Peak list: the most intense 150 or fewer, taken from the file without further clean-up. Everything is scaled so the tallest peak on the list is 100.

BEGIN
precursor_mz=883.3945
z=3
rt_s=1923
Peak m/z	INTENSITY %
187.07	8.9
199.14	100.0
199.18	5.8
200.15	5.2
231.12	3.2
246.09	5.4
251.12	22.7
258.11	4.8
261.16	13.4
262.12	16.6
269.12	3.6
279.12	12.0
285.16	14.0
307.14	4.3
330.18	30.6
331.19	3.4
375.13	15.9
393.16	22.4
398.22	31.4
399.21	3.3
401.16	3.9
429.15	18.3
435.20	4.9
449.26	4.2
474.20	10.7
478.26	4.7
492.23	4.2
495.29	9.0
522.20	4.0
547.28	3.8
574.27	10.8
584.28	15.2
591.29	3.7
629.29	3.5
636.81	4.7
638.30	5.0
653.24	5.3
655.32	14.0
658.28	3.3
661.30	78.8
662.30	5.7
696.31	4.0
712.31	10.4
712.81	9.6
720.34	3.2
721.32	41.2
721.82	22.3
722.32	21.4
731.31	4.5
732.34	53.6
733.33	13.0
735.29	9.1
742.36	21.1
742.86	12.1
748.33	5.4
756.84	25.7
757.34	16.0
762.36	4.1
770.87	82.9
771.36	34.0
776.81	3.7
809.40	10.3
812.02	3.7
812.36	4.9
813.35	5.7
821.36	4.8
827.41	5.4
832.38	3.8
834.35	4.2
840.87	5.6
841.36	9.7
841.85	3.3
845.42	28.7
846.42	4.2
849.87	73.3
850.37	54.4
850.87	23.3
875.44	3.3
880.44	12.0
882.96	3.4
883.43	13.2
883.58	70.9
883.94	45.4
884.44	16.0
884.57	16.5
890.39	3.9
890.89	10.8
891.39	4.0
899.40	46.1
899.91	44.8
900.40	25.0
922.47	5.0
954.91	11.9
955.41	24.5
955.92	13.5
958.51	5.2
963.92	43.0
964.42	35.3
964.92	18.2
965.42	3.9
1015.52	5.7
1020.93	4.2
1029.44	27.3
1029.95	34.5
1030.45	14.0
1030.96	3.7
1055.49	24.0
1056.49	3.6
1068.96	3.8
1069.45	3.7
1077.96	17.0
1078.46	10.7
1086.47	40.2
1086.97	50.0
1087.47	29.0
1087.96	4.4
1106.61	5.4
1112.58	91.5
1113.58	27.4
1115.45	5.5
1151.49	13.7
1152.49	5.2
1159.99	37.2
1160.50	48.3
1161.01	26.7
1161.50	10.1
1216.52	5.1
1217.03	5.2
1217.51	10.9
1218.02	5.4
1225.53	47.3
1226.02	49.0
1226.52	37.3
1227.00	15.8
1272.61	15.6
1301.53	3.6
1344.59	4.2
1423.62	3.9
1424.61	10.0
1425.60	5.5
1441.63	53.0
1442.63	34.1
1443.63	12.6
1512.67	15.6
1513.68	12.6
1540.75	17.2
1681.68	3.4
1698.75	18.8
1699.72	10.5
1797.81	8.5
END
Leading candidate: VVMFNMEVGEAPSSDNKNDADHNK
Match confidence: 99%
Competing matches: nothing close
Precursor mass error: -1.0 ppm
Bond coverage: 17 of 23
Protein's organism: Nezara viridula
Measured neutral mass: 2647.162 Da
Residues whose order the peaks leave open: S13-D15, N16-K17, N18-D19, A20-D21, N23-K24
Peak annotations: 187.07 int GE | 199.14 b2 | 200.15 b2 13C | 231.12 int VM | 246.09 int NM | 251.12 int MF-CO | 258.11 int GEA | 261.16 y2 | 262.12 int FN | 279.12 int MF | 330.18 b3 | 331.19 b3 13C | 375.13 int NME | 393.16 int MFN | 398.22 y3 | 474.20 int NMEV | 492.23 int VMFN | 522.20 int FNME | 574.27 b5-NH3 | 584.28 y5 | 591.29 b5 | 629.29 int PSSDNK | 712.31 y13-H2O++ | 712.81 y13-H2O++ 13C | 721.32 y13++ | 721.82 y13++ 13C | 722.32 y13++ 13C2 | 756.84 y14++ | 757.34 y14++ 13C | 813.35 y7 | 821.36 y15++ | 834.35 b7-NH3 | 840.87 y16-H2O++ | 841.36 y16-NH3++ | 841.85 y16-NH3++ 13C | 849.87 y16++ | 850.37 y23+++ | 890.39 y17-H2O++ | 890.89 y17-NH3++ | 891.39 y17-NH3++ 13C | 899.40 y17++ | 899.91 y17++ 13C | 900.40 y17++ 13C2 | 954.91 y18-H2O++ | 955.41 y18-NH3++ | 955.92 y18-NH3++ 13C | 963.92 y18++ | 964.42 y18++ 13C | 964.92 y18++ 13C2 | 965.42 y18++ 13C3 | 1020.93 y19-NH3++ | 1029.44 y19++ | 1029.95 y19++ 13C | 1030.45 y19++ 13C2 | 1030.96 y19++ 13C3 | 1055.49 y9 | 1056.49 y9 13C | 1077.96 y20-NH3++ | 1078.46 y20-NH3++ 13C | 1086.47 y20++ | 1086.97 y20++ 13C | 1087.47 y20++ 13C2 | 1087.96 y20++ 13C3 | 1151.49 y21-NH3++ | 1159.99 y21++ | 1160.50 y21++ 13C | 1161.01 y21++ 13C2 | 1161.50 y21++ 13C3 | 1216.52 y22-H2O++ | 1225.53 y22++ | 1226.02 y22++ 13C | 1226.52 y22++ 13C2 | 1344.59 y12 | 1423.62 y13-H2O | 1424.61 y13-NH3 | 1441.63 y13 | 1442.63 y13 13C | 1443.63 y13 13C2 | 1512.67 y14 | 1513.68 y14 13C | 1797.81 y17

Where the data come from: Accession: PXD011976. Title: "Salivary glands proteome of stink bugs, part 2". The sample comes from Nezara viridula. Salivary gland proteomes of two phytophagous stink bugs, the invasive brown marmorated stink bug and the native southern green stink bug, were characterised by LC-MS/MS to compare salivary protein functions relevant to plant-insect interactions. This part of the dataset holds the southern green stink bug sample. Peptides were generated by digestion with trypsin. Spectra were acquired on Q Exactive Plus.